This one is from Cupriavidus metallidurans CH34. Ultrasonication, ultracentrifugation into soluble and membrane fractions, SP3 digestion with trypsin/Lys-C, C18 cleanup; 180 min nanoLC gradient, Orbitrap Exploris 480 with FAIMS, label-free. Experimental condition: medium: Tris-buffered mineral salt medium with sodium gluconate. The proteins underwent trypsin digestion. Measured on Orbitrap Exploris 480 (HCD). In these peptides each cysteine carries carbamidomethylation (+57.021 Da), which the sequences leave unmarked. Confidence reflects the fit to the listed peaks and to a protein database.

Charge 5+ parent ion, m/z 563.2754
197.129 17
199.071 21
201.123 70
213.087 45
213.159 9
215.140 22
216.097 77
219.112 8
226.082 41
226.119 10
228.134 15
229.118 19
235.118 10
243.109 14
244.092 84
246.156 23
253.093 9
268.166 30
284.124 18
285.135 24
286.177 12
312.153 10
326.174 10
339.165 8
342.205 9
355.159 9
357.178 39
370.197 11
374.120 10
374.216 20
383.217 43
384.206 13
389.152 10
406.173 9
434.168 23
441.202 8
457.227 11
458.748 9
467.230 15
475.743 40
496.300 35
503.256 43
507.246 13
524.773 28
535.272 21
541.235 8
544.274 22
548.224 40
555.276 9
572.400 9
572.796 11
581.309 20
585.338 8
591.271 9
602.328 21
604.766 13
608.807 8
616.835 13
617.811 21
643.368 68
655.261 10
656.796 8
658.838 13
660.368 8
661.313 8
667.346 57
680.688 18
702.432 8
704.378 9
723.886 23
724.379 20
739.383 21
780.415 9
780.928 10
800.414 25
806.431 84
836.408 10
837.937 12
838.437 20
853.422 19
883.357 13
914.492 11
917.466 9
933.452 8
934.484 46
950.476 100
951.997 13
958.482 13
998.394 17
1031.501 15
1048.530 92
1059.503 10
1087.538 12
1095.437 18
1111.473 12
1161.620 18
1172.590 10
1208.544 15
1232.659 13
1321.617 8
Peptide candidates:
1. SAPDAAMEHDLDLLVFHPNHVEAQR	99%
PTMs: none
Precursor mass error: +0.3 ppm
Intensity explained: 30%
Cleavages seen: 14 of 24
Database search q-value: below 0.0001
Organism: Cupriavidus metallidurans
Observed mass: 2811.341 Da
Order taken from the database: S1-E8, D10-L11, A23-R25
Assignments:
228.134,a3
284.124,internal-APD
342.205,internal-LDL
355.159,internal-APDA
370.197,y6(2+)
374.216,y3
384.206,internal-VFH
389.152,internal-DAAM
457.227,internal-DLDL
467.230,y8-17(2+)
475.743,y8(2+)
503.256,y4
535.272,y9-18(2+)
544.274,y9(2+)
602.328,y5
608.807,y10-18(2+)
617.811,y10(2+)
658.838,y11-17(2+)
667.346,y11(2+)
680.688,y17(3+)
723.886,y12(2+)
739.383,y6
780.415,y13(2+)
836.408,y7-17
837.937,y14(2+)
838.437,y14(2+) M+1
853.422,y7
933.452,y8-17
950.476,y8
951.997,y16(2+)
1087.538,y9